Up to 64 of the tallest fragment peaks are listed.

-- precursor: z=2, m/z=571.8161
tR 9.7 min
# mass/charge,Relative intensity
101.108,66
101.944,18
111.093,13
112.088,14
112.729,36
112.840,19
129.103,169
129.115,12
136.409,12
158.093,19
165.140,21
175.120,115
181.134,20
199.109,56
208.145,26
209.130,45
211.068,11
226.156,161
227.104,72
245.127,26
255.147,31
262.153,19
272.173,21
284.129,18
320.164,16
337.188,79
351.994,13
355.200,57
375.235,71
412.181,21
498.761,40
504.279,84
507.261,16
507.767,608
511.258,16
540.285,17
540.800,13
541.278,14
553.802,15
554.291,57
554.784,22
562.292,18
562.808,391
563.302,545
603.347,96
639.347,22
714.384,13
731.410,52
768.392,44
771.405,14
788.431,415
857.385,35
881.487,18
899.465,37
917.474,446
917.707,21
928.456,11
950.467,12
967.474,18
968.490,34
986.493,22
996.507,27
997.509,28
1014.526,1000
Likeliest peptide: KPEGQVELSR, 0.99
Monoisotopic mass: 1141.6091 Da | Precursor mass error: +7.4 ppm | Explained intensity: 87% | Protein: Aldehyde ferredoxin oxidoreductase (GFC01_00320, A0A6N7IN37) | Position in protein: 461-470 | Measured neutral mass: 1141.618 Da | Cleavage: one end was not made by the enzyme | Stretches of unproven order: none
Identified fragments:
101.108: a1
112.088: R-NH3 immonium
129.115: R immonium
158.093: y1-NH3
175.120: y1
199.109: internal PE-CO
208.145: b2-H2O
209.130: b2-NH3
226.156: b2
227.104: internal PE
245.127: y2-NH3
262.153: y2
337.188: b3-H2O
355.200: b3
375.235: y3
412.181: internal PEGQ
498.761: y9-H2O 2+
504.279: y4
507.767: y9 2+
540.285: b5
562.808: precursor-H2O 2+
563.302: precursor-NH3 2+
603.347: y5
639.347: b6
714.384: y6-NH3
731.410: y6
768.392: b7
771.405: y7-NH3
788.431: y7
881.487: b8
899.465: y8-H2O
917.474: y8
996.507: y9-H2O
997.509: y9-NH3
1014.526: y9

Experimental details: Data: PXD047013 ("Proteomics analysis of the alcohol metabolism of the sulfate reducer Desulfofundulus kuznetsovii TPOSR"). Species sampled: Desulfofundulus sp. TPOSR. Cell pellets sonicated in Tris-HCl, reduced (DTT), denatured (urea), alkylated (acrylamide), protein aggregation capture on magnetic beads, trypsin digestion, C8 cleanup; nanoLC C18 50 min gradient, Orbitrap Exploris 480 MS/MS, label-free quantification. Sample conditions: strain: TPOSR (DSM 110707); genome: GCF_011393055.1; material: cells; treatment: methanol (20 mM) as electron donor; time: mid-exponential phase. The peptides come from proteins digested with trypsin. The measurements used Orbitrap Exploris 480 as the mass spectrometer and HCD for fragmentation.